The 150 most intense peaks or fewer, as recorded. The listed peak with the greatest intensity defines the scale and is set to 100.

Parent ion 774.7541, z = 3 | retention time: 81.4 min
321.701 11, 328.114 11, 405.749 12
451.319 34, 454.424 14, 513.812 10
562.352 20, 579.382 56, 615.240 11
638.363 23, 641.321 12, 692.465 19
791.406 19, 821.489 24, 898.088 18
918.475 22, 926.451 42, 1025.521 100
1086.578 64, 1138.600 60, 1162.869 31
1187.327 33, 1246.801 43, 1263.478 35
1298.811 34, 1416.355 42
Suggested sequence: [TMTpro]-FWC[Carbamidomethyl]QVIFDETLQK[TMTpro]
Probability correct: 99%
Formula: C96[13C]14H166N20[15N]4O28S | Calculated mass: 2321.2375 Da | Error: +1.3 ppm | Intensity explained: 44% | Cleavages seen: 7 of 12 | Protein: Activating signal cointegrator 1 complex subunit 2 (ASCC2, Q9H1I8) | Taxon: Homo sapiens | Order not fixed by the main ion series: F1-W2, C3-Q4, F7-T10
Identified fragments:
451.319: y1
562.352: y2-NH3
579.382: y2
638.363: b2
692.465: y3
926.451: b4
1025.521: b5
1138.600: b6

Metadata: Sample organism: Homo sapiens. Urea lysis, reduction/alkylation, Lys-C digestion, TMTpro 16-plex labelling, pooling, high-pH reversed-phase fractionation into 24 concatenated fractions; nanoLC C18 120-min gradient, Q Exactive HF-X, top-20 DDA. Sample details: run type: fraction series; extract: whole proteome (no phospho-enrichment); tmt channels: vehicle (DMSO) or ALK inhibitor (AL1), monoculture or coculture with fibroblasts, 4 replicates each; fraction: 24.